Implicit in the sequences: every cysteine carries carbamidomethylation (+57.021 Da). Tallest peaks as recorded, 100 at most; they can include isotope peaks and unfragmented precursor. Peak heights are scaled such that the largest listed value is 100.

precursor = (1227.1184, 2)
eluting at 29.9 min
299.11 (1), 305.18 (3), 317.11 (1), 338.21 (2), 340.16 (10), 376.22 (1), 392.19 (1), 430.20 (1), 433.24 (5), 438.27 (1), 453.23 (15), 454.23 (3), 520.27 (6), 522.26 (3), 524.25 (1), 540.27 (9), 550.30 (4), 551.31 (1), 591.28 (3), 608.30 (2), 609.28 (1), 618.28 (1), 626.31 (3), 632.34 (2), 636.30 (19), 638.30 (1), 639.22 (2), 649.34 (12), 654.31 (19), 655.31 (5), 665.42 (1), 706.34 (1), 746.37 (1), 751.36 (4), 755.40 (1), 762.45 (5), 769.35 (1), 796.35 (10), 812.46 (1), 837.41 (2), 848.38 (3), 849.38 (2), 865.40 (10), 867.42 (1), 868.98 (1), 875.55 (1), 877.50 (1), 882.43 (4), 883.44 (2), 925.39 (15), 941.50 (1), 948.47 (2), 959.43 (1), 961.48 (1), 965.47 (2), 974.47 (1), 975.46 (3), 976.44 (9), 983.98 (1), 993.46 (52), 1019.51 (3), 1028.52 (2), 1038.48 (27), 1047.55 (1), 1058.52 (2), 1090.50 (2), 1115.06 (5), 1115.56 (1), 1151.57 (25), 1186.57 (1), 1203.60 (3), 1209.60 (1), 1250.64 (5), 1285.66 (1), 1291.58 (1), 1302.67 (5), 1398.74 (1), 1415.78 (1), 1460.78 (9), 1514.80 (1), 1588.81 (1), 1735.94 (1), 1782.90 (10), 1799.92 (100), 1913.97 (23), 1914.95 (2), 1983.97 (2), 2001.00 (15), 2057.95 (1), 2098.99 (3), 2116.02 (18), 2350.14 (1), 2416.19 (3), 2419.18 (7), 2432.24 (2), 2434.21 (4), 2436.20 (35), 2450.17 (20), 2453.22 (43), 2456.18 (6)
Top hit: [Gln->pyro-Glu]-QLIDSNPNQPLVILEM[Oxidation]ESGASAK, almost certain, 99%
Formula: C105H173N27O38S; Precursor mass error: +2.7 ppm; Explained intensity: 77%; Cleavages seen: 17 of 22; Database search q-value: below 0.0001; Source protein: Alanine--tRNA ligase, cytoplasmic (Aars1, Q8BGQ7); Protein positions: 847-869; Precursor neutral mass: 2452.222 Da; Residues whose order the peaks leave open: Q1-L2, P10-L11, M16-E17, S21-K23
Identified fragments:
  305.18 y3
  317.11 int. DSN
  338.21 b3
  340.16 int. PNQ
  376.22 y4
  433.24 y5
  438.27 int. QPLV
  453.23 b4
  520.27 y6
  522.26 b5-18
  540.27 b5
  550.30 int. PNQPL
  626.31 a6
  636.30 b6-18
  654.31 b6
  655.31 b6 isotope
  751.36 b7
  796.35 y8
  837.41 a8
  848.38 b8-17
  849.38 b8-17 isotope
  865.40 b8
  925.39 y9
  965.47 a9
  975.46 b9-18
  976.44 b9-17
  993.46 b9
  1038.48 y10
  1058.52 y20^2
  1115.06 y21^2
  1115.56 y21^2 isotope
  1151.57 y11
  1186.57 b11-17
  1203.60 b11
  1250.64 y12
  1285.66 b12-17
  1302.67 b12
  1398.74 b13-17
  1460.78 y14
  1588.81 y15
  1782.90 y17-17
  1799.92 y17
  1913.97 y18
  1983.97 y19-17
  2001.00 y19
  2098.99 y20-17
  2116.02 y20
  2453.22 precursor

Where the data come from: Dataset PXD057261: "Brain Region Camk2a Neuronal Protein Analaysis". Sample organism: Mus musculus. Sample conditions: extract: BONCAT-labelled protein enrichment (DBCO beads). The digest was prepared with trypsin. The experiment used timsTOF Pro as its mass spectrometer.